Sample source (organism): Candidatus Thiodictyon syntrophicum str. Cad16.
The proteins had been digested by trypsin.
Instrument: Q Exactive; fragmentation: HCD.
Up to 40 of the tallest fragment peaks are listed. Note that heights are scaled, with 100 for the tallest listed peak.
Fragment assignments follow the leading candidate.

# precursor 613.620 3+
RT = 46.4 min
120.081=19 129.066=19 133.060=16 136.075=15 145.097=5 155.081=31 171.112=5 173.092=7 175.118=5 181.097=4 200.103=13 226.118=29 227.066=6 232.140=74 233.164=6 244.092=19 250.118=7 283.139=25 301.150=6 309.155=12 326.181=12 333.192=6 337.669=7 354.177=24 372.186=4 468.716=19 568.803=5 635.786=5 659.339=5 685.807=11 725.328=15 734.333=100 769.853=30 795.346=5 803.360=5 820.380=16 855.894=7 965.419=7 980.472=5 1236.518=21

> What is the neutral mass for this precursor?
1837.838 Da, obtained as 3 × (m/z − 1.00728).

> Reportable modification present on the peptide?
No, nothing to report.

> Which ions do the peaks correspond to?
175.118 (y1), 232.140 (y2), 337.669 (y6++), 468.716 (y8++), 685.807 (y12++), 734.333 (y13++), 769.853 (y14++), 820.380 (y15++), 855.894 (y16++), 129.066 (b2), 200.103 (b3), 301.150 (b4), 372.186 (b5), 725.328 (y13-H2O++), 283.139 (b4-H2O), 354.177 (b5-H2O), 795.346 (b16-H2O++), 145.097 (internal AT-CO), 155.081 (internal AT-H2O), 173.092 (internal AT), 120.081 (imm. F)

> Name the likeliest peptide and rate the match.
GAATAPTFADFDRNGDGR
Conf.: secure, 99%

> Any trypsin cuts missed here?
Cleavage was missed after R13, for a total of 1.

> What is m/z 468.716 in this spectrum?
Peak at m/z 468.716, assigned y8++: the last 8 residues (FDRNGDGR), charge 2+.

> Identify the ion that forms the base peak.
Ion y13++ is the peak at m/z 734.333: the last 13 residues (PTFADFDRNGDGR), charge 2+.

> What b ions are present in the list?
b2, b3, b4 and b5.